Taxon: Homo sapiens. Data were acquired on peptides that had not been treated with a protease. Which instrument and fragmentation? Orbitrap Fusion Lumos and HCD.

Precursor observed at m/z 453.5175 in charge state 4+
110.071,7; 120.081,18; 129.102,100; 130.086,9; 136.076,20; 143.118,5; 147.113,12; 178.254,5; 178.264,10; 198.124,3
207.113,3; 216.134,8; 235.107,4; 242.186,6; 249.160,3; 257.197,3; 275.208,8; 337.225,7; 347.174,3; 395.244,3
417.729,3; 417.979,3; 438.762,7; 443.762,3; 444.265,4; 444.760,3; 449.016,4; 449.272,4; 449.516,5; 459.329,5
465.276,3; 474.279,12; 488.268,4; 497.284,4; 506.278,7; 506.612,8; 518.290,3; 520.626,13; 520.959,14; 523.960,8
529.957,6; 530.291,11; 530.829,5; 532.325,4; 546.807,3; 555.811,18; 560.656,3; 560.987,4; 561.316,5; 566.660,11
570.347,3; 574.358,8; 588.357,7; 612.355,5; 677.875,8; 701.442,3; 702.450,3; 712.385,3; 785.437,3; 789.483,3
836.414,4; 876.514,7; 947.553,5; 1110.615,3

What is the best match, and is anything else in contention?
LKSKMIYASSKDAIKK
Match probability: 99%

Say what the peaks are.
y1-H2O 129.102; y1-NH3 130.086; Y immonium 136.076; y1 147.113; b2 242.186; y2-H2O 257.197; y2 275.208; internal SKM 347.174; y7^2 395.244; y8^2 438.762; parent-H2O^4 449.016; y4 459.329; y9-H2O^2 465.276; y9^2 474.279; y14^3 523.960; y10-H2O^2 546.807; y10^2 555.811; y15^3 566.660; b5-H2O 570.347; y5 574.358; b5 588.357; y11^2 612.355; y12^2 677.875; b6 701.442; y6 702.450; b13^2 712.385; y14^2 785.437; y7 789.483; y8 876.514; y9 947.553; y10 1110.615

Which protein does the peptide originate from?
Cofilin-1 (CFL1, P23528), residues 111 to 126; number of other genes with the same peptide: 2.

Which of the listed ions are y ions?
y1, y2, y4, y5, y6, y7, y8, y9, y10, y11, y12, y14 and y15.

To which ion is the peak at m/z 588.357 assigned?
The ion observed at m/z 588.357 is b5. It represents the first 5 residues (LKSKM), charge 1+.

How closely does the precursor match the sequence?
The error is +1.2 ppm, given a calculated m/z of 453.5169.